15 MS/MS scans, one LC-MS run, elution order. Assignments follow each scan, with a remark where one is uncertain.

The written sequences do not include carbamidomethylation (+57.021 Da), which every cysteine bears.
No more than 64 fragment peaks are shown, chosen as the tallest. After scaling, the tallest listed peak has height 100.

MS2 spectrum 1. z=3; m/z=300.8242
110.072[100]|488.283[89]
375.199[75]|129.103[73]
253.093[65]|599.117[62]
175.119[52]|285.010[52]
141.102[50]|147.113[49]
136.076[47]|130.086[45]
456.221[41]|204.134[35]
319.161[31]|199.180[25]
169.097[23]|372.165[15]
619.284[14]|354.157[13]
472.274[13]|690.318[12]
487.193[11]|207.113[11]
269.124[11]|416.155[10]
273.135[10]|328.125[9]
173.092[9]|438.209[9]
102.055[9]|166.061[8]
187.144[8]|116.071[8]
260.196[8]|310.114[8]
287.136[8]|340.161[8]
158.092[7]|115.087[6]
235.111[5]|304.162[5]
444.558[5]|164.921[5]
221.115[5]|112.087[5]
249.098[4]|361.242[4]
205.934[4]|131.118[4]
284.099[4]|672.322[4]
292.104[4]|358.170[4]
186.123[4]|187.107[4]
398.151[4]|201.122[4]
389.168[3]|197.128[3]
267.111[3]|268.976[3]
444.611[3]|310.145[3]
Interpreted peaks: y1 +K at 147.113; y2 +G at 204.134; y3 +D at 319.161; y4 +H at 456.221; y5 +Y at 619.284; y5++ at 310.145; y6 +A at 690.318; y1-H2O at 129.103; y1-NH3 at 130.086; y2-H2O at 186.123; y2-NH3 at 187.107; y4-H2O at 438.209; b6-H2O++ at 340.161; int HDG at 310.114; int AYH at 372.165; int YHD at 416.155; int AYHD at 487.193; imm H at 110.072; imm Y at 136.076
Possible identities: {"LPAYHDGK": "99%"}
Elemental formula: C41H61N11O12 | Calculated monoisotopic mass: 899.4501 Da | Matched intensity: 42% | Bond coverage: 6 of 7

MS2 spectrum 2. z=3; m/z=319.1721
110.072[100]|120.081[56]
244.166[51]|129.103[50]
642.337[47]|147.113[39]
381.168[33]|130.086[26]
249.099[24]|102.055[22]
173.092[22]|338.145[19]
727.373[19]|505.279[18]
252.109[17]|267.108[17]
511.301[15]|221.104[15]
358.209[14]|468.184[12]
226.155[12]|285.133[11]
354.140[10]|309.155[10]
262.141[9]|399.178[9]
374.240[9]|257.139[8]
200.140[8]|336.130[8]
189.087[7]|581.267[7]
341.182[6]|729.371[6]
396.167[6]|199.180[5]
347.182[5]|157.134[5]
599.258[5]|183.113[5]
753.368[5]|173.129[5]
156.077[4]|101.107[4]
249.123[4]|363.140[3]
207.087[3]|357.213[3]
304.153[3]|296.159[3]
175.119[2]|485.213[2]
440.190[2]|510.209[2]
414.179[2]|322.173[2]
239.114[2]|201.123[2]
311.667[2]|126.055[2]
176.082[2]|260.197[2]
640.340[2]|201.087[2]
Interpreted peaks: y1 +K at 147.113; y2 +P at 244.166; y3 +N at 358.209; y4 +F at 505.279; y5 +H at 642.337; y1-H2O at 129.103; y1-NH3 at 130.086; y2-H2O at 226.155; y3-NH3 at 341.182; y6-H2O at 753.368; b3-H2O at 296.159; a2 at 157.134; int AE-CO at 173.092; int AE at 201.087; int EH-CO at 239.114; int EH-H2O at 249.099; int HF-CO at 257.139; int EH at 267.108; int HF at 285.133; int AEH at 338.145; int EHF-H2O at 396.167; int HFN at 399.178; int EHF at 414.179; int AEHF at 485.213; imm K at 101.107; imm E at 102.055; imm H at 110.072; imm F at 120.081
Possible identities: {"LAEHFNPK": "99%"}
Elemental formula: C44H66N12O12 | Calculated monoisotopic mass: 954.4923 Da | Matched intensity: 70% | Bond coverage: 5 of 7

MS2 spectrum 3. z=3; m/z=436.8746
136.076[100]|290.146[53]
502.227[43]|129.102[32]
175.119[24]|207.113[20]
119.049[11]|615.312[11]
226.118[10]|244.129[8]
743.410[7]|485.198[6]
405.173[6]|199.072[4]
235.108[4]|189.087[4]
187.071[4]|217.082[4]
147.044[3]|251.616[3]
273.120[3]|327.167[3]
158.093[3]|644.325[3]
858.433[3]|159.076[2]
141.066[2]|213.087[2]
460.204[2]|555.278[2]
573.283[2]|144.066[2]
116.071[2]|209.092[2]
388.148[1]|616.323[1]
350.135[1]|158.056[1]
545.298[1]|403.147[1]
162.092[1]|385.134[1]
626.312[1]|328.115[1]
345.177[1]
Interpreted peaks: y1 +R at 175.119; y2 +D at 290.146; y3 +D at 405.173; y4 +P at 502.227; y4++ at 251.616; y5 +I at 615.312; y6 +K at 743.410; y7 +D at 858.433; y10++ +ADT at 573.283; b2 +YA at 235.108; b3 +D at 350.135; y1-NH3 at 158.093; y2-NH3 at 273.120; y3-NH3 at 388.148; y4-NH3 at 485.198; a2 at 207.113; int AD-CO at 159.076; int AD at 187.071; int DT-CO at 189.087; int DT-H2O at 199.072; int PD at 213.087; int DT at 217.082; int DK at 244.129; int TDK-H2O at 327.167; int PDD at 328.115; int TDK at 345.177; int ADTD at 403.147; int DTDK at 460.204; imm Y at 136.076
Possible identities: {"YADTDKIPDDR": "99%"}
Elemental formula: C55H85N15O22 | Calculated monoisotopic mass: 1307.5994 Da | Matched intensity: 81% | Bond coverage: 10 of 10

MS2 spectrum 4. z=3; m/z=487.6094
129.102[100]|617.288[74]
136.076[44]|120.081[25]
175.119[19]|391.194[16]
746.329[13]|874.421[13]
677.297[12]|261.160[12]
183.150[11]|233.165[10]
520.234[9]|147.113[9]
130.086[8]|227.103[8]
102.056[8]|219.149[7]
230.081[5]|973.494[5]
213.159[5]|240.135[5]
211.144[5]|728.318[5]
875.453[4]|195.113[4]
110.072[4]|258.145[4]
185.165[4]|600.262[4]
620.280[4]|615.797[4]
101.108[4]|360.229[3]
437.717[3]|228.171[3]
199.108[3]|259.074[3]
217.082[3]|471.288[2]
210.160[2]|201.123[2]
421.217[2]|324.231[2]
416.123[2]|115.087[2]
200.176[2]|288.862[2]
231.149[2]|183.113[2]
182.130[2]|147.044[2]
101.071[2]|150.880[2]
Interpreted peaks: y1 +R at 175.119; y3 +SE at 391.194; y4 +E at 520.234; y5 +P at 617.288; y6 +E at 746.329; y7 +K at 874.421; y7++ at 437.717; y8 +V at 973.494; b2 +KV at 228.171; b8++ at 471.288; y5-NH3 at 600.262; y6-H2O at 728.318; b2-H2O at 210.160; b2-NH3 at 211.144; b3-NH3 at 324.231; a1 at 101.108; a2 at 200.176; int VL-CO at 185.165; int EP-CO at 199.108; int VL at 213.159; int ES at 217.082; int EP at 227.103; int LF-CO at 233.165; int KE-H2O at 240.135; int KE at 258.145; int LF at 261.160; int VLF at 360.229; imm E at 102.056; imm F at 120.081
Possible identities: {"KVLFVKEPESER": "99%"}
Elemental formula: C66H109N17O20 | Calculated monoisotopic mass: 1459.8035 Da | Matched intensity: 53% | Bond coverage: 8 of 11

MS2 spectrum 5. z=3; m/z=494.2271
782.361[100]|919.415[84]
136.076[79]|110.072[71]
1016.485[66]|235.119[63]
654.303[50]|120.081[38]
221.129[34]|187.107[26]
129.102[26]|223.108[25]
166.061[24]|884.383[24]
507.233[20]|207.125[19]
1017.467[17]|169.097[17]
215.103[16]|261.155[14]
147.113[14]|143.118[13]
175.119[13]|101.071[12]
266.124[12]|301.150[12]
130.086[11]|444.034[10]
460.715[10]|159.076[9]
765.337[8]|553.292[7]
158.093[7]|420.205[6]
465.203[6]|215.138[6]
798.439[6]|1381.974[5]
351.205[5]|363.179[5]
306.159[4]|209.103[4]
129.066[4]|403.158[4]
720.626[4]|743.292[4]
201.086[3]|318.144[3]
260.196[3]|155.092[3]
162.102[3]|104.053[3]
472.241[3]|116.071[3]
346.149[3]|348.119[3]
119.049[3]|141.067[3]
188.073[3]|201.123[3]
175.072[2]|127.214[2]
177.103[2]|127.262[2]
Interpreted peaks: y1 +R at 175.119; y2 +M at 306.159; y3 +G at 363.179; y4 +G at 420.205; y5 +S at 507.233; y6 +F at 654.303; y7 +Q at 782.361; y8 +H at 919.415; y9 +P at 1016.485; b2 +VD at 215.103; b4 +SY at 465.203; y1-NH3 at 158.093; y3-NH3 at 346.149; y7-NH3 at 765.337; a2 at 187.107; int PH-CO at 207.125; int PH at 235.119; int HQ at 266.124; imm Q at 101.071; imm M at 104.053; imm H at 110.072; imm F at 120.081; imm Y at 136.076
Possible identities: {"VDSYPHQFSGGMR": "99%"}
Elemental formula: C64H93N19O20S | Calculated monoisotopic mass: 1479.6565 Da | Matched intensity: 67% | Bond coverage: 10 of 12

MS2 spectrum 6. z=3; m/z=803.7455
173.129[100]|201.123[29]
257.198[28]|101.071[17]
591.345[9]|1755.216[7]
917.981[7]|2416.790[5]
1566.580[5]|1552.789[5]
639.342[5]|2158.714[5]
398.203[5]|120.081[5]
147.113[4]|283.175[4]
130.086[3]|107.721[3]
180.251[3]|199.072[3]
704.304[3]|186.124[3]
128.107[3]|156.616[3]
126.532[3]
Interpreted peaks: y1 +K at 147.113; y5 at 591.345; y13 at 1552.789; y16++ +PGK at 917.981; b2 +TV at 201.123; y1-NH3 at 130.086; a2 at 173.129; int GK at 186.124; int PGK at 283.175; int PGKD at 398.203; int PGKDIQ at 639.342; imm Q at 101.071; imm F at 120.081
Possible identities: {"TVESASPGKDIQFTDEIKTSQK": "60%", "other": "40%"}

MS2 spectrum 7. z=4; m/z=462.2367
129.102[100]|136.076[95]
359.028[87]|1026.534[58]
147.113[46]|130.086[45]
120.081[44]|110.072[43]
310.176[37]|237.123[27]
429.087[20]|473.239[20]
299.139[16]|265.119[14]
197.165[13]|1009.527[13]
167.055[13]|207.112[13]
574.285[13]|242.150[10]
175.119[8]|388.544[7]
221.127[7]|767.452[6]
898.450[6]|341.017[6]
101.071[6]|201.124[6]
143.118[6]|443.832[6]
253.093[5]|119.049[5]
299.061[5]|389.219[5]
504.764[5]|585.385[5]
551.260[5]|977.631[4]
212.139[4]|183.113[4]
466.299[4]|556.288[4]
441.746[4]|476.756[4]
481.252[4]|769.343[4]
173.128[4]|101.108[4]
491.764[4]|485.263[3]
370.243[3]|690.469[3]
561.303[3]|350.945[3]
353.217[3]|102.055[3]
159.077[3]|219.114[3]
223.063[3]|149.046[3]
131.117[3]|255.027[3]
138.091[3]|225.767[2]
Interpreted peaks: y1 +K at 147.113; y2 +Y at 310.176; y3 +Y at 473.239; y3++ at 237.123; y4 +T at 574.285; b3 +KIQ at 370.243; b6 +LFH at 767.452; b7++ +D at 441.746; b8++ +S at 485.263; b9 +G at 1026.534; y1-H2O at 129.102; y1-NH3 at 130.086; b3-NH3 at 353.217; b4-NH3 at 466.299; b9-H2O++ at 504.764; a1 at 101.108; int VT-CO at 173.128; int VT-H2O at 183.113; int VT at 201.124; int IQ at 242.150; int HD at 253.093; int TY at 265.119; int QLF at 389.219; imm Q at 101.071; imm H at 110.072; imm F at 120.081; imm Y at 136.076
Possible identities: {"KIQLFHDSGM(ox)VTYYK": "99%"}
Elemental formula: C85H128N20O24S | Calculated monoisotopic mass: 1844.9131 Da | Matched intensity: 67% | Bond coverage: 9 of 14

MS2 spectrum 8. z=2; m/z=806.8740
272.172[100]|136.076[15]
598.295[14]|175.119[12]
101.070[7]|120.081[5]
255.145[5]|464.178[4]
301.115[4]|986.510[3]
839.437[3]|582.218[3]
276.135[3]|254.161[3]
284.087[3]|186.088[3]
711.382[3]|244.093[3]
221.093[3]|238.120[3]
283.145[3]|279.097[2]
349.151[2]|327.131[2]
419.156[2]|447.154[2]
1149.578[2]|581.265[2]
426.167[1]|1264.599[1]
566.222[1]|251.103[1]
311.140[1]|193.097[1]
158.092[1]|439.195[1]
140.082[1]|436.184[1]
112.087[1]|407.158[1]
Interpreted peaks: y1 +R at 175.119; y2 +P at 272.172; y5 +PND at 598.295; y6 +I at 711.382; y7 +Q at 839.437; y8 +F at 986.510; y9 +Y at 1149.578; y10 +D at 1264.599; b2 +YG at 221.093; b3 +Q at 349.151; b4 +D at 464.178; y1-NH3 at 158.092; y2-H2O at 254.161; y2-NH3 at 255.145; y5-NH3 at 581.265; b4-NH3 at 447.154; a2 at 193.097; a4 at 436.184; int GQ at 186.088; int QD at 244.093; int DY-CO at 251.103; int FQ at 276.135; int DY at 279.097; int YF-CO at 283.145; int GQD at 301.115; int YF at 311.140; int PND at 327.131; int QDY at 407.158; int DYF at 426.167; int YFQ at 439.195; imm Q at 101.070; imm R-NH3 at 112.087; imm F at 120.081; imm Y at 136.076
Possible identities: {"YGQDYFQIPNDPR": "99%"}
Elemental formula: C73H101N19O23 | Calculated monoisotopic mass: 1611.7318 Da | Matched intensity: 94% | Bond coverage: 9 of 12

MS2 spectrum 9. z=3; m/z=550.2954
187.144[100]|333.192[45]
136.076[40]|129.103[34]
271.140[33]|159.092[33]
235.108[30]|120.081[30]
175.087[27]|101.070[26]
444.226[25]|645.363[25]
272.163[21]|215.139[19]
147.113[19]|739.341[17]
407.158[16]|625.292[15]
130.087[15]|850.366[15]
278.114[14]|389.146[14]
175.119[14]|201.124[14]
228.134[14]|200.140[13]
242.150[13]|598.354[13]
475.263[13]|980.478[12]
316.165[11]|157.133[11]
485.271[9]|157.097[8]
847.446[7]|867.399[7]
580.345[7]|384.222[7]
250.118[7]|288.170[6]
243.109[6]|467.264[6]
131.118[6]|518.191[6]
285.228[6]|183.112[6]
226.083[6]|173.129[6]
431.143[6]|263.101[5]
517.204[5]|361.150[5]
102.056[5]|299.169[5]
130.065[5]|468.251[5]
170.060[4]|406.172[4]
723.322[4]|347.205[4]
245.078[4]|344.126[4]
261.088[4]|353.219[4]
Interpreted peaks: y1 +K at 147.113; y2 +W at 333.192; y4 +YE at 625.292; y5 +N at 739.341; y6 +Q at 867.399; y7 +I at 980.478; b2 +TL at 215.139; b3 +G at 272.163; b5 +VN at 485.271; b6 +I at 598.354; y1-H2O at 129.103; y1-NH3 at 130.087; y2-NH3 at 316.165; y3-H2O at 444.226; y6-NH3 at 850.366; b4-H2O at 353.219; b5-H2O at 467.264; b5-NH3 at 468.251; b6-H2O at 580.345; a2 at 187.144; int GV at 157.097; int NI-CO at 200.140; int NI at 228.134; int IQ at 242.150; int QN at 243.109; int NY-CO at 250.118; int GVN at 271.140; int NY at 278.114; int NIA at 299.169; int LGVN at 384.222; int NYE-H2O at 389.146; int QNY at 406.172; int NYE at 407.158; imm Q at 101.070; imm E at 102.056; imm Y at 136.076; imm W at 159.092
Possible identities: {"TLGVNIAIQNYEWK": "99%"}
Elemental formula: C76H117N19O22 | Calculated monoisotopic mass: 1647.8621 Da | Matched intensity: 72% | Bond coverage: 10 of 13

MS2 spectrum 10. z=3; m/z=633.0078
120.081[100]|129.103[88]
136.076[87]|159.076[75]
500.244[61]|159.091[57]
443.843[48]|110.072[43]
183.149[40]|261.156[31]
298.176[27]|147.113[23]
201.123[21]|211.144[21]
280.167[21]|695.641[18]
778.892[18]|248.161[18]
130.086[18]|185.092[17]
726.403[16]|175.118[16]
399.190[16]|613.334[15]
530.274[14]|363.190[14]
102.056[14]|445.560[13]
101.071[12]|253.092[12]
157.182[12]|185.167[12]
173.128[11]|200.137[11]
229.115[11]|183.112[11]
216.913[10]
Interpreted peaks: y1 +K at 147.113; y2 +T at 248.161; y3 +D at 363.190; y4 +H at 500.244; y5 +L at 613.334; y6 +L at 726.403; b2 +TG at 159.076; y1-H2O at 129.103; y1-NH3 at 130.086; int SPL-H2O at 280.167; int SPL at 298.176; imm E at 102.056; imm H at 110.072; imm W at 159.091
Possible identities: {"TGSPLSLSELWLLHDTK": "90%"}
Elemental formula: C86H137N21O27 | Calculated monoisotopic mass: 1895.9993 Da | Matched intensity: 47% | Bond coverage: 7 of 16

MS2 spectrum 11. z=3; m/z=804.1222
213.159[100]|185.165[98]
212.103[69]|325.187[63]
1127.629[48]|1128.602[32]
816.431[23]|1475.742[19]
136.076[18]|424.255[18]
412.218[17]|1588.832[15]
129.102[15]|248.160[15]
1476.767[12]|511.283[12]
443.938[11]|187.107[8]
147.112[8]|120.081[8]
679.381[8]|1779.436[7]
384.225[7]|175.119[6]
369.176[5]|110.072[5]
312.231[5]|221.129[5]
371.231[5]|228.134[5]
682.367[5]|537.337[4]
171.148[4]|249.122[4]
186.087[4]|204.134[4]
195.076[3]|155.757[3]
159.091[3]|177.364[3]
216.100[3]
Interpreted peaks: y1 +K at 147.112; y2 +T at 248.160; y6 at 679.381; y7 +H at 816.431; y10 +PTL at 1127.629; y13 +ANY at 1475.742; y14 +I at 1588.832; b2 +IV at 213.159; b3 +V at 312.231; y1-H2O at 129.102; a2 at 185.165; int AN at 186.087; int VS at 187.107; int PN at 212.103; int NL at 228.134; int PNL at 325.187; int SPNL at 412.218; int PNLV at 424.255; int PNLVI at 537.337; imm H at 110.072; imm F at 120.081; imm Y at 136.076
Possible identities: {"IVVSPNLVIANYPTLHNFGLTK": "90%"}
Elemental formula: C113H180N28O30 | Calculated monoisotopic mass: 2409.3420 Da | Matched intensity: 81% | Bond coverage: 9 of 21

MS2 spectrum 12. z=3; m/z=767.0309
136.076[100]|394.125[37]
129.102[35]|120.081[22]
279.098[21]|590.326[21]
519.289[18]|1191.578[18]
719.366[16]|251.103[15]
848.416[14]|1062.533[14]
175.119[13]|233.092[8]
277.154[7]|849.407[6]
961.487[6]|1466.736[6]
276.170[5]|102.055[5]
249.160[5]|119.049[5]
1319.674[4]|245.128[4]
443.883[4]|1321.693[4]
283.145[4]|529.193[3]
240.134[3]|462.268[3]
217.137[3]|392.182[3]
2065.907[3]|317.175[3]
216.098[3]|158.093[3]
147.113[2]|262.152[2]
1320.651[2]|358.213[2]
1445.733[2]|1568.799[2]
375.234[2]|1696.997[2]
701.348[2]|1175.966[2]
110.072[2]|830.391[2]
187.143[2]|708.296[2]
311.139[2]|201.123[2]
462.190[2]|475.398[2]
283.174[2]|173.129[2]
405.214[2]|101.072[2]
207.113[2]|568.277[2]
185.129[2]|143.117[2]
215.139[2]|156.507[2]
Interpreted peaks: y1 +R at 175.119; y2 +S at 262.152; y3 +L at 375.234; y4 +S at 462.268; y5 +G at 519.289; y6 +A at 590.326; y7 +E at 719.366; y8 +E at 848.416; y9 +L at 961.487; y10 +T at 1062.533; y11 +E at 1191.578; y12 +K at 1319.674; y13 +F at 1466.736; b2 +YD at 279.098; b3 +D at 394.125; y1-NH3 at 158.093; y2-NH3 at 245.128; y3-NH3 at 358.213; y7-H2O at 701.348; y8-H2O at 830.391; a2 at 251.103; int SL-CO at 173.129; int TL-CO at 187.143; int SL at 201.123; int TL at 215.139; int AGS at 216.098; int YL-CO at 249.160; int FK at 276.170; int YL at 277.154; int YF-CO at 283.145; int YF at 311.139; int DYL at 392.182; int FKE at 405.214; int YFKE at 568.277; imm E at 102.055; imm F at 120.081; imm Y at 136.076
Possible identities: {"YDDYLYFKETLEEAGSLSR": "99%"}
Elemental formula: C104H151N23O36 | Calculated monoisotopic mass: 2298.0692 Da | Matched intensity: 78% | Bond coverage: 15 of 18

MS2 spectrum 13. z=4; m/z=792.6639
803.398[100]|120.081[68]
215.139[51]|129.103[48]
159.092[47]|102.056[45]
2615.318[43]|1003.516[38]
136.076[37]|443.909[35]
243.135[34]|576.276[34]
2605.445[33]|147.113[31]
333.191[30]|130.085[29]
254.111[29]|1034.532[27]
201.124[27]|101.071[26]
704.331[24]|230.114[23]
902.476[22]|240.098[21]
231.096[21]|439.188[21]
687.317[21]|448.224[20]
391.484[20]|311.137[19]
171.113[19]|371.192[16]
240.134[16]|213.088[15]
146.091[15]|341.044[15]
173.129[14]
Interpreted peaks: y1 +K at 147.113; y2 +W at 333.191; y3 +D at 448.224; y4 +Q at 576.276; y5 +Q at 704.331; y6 +V at 803.398; y7 +V at 902.476; y8 +T at 1003.516; b2 +LE at 243.135; b3 +Q at 371.192; y1-H2O at 129.103; y1-NH3 at 130.085; y5-NH3 at 687.317; a2 at 215.139; int VA at 171.113; int TV-CO at 173.129; int TV at 201.124; int TE-H2O at 213.088; int TE at 231.096; int FY at 311.137; imm Q at 101.071; imm E at 102.056; imm F at 120.081; imm Y at 136.076; imm W at 159.092
Possible identities: {"LEQQAFYLNKELTEVVASTTVVQQDWK": "90%"}
Elemental formula: C143H223N35O46 | Calculated monoisotopic mass: 3166.6186 Da | Matched intensity: 74% | Bond coverage: 10 of 26

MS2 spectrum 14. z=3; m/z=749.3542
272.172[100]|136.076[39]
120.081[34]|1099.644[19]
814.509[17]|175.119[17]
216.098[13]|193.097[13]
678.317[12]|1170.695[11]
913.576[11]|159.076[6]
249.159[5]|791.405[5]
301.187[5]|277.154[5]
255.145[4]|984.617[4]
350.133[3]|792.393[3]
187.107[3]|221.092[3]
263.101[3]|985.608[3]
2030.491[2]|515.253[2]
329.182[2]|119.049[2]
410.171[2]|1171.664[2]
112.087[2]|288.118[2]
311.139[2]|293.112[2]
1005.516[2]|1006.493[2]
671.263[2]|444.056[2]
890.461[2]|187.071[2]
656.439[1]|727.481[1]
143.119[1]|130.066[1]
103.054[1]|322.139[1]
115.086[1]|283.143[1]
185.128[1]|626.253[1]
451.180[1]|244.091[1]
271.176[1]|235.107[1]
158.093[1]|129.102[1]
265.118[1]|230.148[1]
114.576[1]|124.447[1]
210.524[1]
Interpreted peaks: y1 +R at 175.119; y2 +P at 272.172; y4 +QD at 515.253; y5 +Y at 678.317; y6 +L at 791.405; y7 +V at 890.461; y8 +D at 1005.516; b2 +GY at 221.092; b3 +T at 322.139; b6 +GEY at 671.263; y1-NH3 at 158.093; y2-NH3 at 255.145; a2 at 193.097; int GE at 187.071; int FD-CO at 235.107; int QD at 244.091; int YI-CO at 249.159; int FD at 263.101; int YT at 265.118; int YI at 277.154; int YF-CO at 283.143; int TGE at 288.118; int EY at 293.112; int YF at 311.139; int GEY at 350.133; int FFD at 410.171; int YTGE at 451.180; imm R-NH3 at 112.087; imm F at 120.081; imm Y at 136.076
Possible identities: {"GYTGEYIYFFDVLYQDPR": "99%"}
Elemental formula: C108H144N22O31 | Calculated monoisotopic mass: 2245.0368 Da | Matched intensity: 68% | Bond coverage: 10 of 17
Apparently also in the isolation window: TGGLADAVSALALALR/2 at m/z 749.93, with b2 at 159.076; b3 at 216.098; b4 at 329.182; y7 at 727.481; y8 at 814.509; y10 at 984.617; y11 at 1099.644

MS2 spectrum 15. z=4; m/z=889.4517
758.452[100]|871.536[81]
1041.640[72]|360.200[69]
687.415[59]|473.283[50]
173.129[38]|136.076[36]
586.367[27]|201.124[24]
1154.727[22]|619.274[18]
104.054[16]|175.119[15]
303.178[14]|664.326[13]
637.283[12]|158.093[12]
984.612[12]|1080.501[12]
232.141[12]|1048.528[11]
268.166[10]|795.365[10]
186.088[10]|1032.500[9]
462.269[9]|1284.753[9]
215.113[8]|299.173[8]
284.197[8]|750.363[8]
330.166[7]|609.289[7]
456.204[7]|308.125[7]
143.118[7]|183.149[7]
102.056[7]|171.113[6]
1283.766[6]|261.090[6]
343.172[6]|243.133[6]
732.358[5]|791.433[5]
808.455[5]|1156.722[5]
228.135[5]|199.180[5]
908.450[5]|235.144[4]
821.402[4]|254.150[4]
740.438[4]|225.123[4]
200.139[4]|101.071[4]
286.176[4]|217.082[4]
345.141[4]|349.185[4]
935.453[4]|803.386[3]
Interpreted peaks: y1 +R at 175.119; y3 +SS at 349.185; y4 +L at 462.269; y6 +SD at 664.326; y7 +M at 795.365; y8 +I at 908.450; y10 +GD at 1080.501; b2 +NA at 186.088; b8 at 808.455; b8-NH3 at 791.433; a2 at 158.093; a3 at 215.113; imm Q at 101.071; imm E at 102.056; imm M at 104.054; imm Y at 136.076
Possible identities: {"NAGPILLEPIM(ox)NLTVYVDTQYLGDIMSDLSSR": "90%"}
Elemental formula: C156H252N38O52S2 | Calculated monoisotopic mass: 3553.7684 Da | Matched intensity: 17% | Bond coverage: 9 of 31
Apparently also in the isolation window: SLESGYIANINSMELGILATLLGAGR/3 at m/z 888.48, with b2 at 201.124; y2 at 232.141; y3 at 303.178; b3 at 330.166; y4 at 360.200; y5 at 473.283; y6 at 586.367; b6 at 637.283; y7 at 687.415; b7 at 750.363; y8 at 758.452; b8 at 821.402; y9 at 871.536; b9 at 935.453; y11 at 1041.640; b10 at 1048.528; y12 at 1154.727; y13 at 1283.766

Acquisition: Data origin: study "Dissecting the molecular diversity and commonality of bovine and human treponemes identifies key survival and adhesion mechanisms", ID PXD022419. Experimental condition: material: cell pellet. For digestion, trypsin was used. The data come from Q Exactive.